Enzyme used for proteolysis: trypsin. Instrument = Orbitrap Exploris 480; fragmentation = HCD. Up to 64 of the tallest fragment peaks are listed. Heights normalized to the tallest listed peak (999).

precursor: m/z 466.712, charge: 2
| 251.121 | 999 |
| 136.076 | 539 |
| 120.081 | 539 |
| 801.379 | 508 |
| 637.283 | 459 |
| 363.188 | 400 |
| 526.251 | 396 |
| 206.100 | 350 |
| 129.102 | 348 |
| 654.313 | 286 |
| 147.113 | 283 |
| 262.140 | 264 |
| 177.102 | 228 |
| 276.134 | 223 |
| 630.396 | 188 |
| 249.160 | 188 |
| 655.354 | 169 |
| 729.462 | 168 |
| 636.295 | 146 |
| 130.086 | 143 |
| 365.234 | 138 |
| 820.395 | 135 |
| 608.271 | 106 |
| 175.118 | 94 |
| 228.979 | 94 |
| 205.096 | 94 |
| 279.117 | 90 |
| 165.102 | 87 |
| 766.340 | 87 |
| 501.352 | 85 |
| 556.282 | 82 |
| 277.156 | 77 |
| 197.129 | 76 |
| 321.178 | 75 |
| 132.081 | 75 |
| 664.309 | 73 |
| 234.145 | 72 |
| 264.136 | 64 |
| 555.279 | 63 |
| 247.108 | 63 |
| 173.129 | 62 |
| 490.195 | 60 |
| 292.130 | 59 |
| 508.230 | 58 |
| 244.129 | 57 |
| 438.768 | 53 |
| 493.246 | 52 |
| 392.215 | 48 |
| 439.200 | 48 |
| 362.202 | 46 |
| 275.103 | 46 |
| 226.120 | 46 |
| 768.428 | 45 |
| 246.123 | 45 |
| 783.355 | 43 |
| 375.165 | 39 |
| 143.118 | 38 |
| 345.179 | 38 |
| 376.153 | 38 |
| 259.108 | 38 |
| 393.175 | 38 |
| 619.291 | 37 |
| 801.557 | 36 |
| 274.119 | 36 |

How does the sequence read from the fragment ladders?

With a charge of 2+, the precursor at m/z 466.712 amounts to 931.409 Da as a neutral molecule.

Reading the y ions from the C-terminus, with water plus a proton (19.018) as the start:
y1 147.113: +128.095 = K
y2 262.140: +115.027 = D
y3 363.188: +101.048 = T
y4 526.251: +163.063 = Y
y5 654.313: +128.062 = Q
y6 801.379: +147.066 = F
Last y -> MH+ (whole peptide): 131.04 = M

The assignment is MFQYTDK, and calculation gives its mass as 931.411 Da.

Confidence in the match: 0.99
Annotated peaks: y1 (147.113) | y2 (262.140) | y3 (363.188) | y4 (526.251) | y5 (654.313) | y6 (801.379) | b2 (279.117) | y1-H2O (129.102) | y1-NH3 (130.086) | y2-H2O (244.129) | y3-H2O (345.179) | y5-H2O (636.295) | y5-NH3 (637.283) | a2 (251.121) | QY-CO internal (264.136) | FQ internal (276.134) | QY internal (292.130) | QYT-H2O internal (375.165) | QYT internal (393.175) | FQY internal (439.200) | F immonium (120.081) | Y immonium (136.076)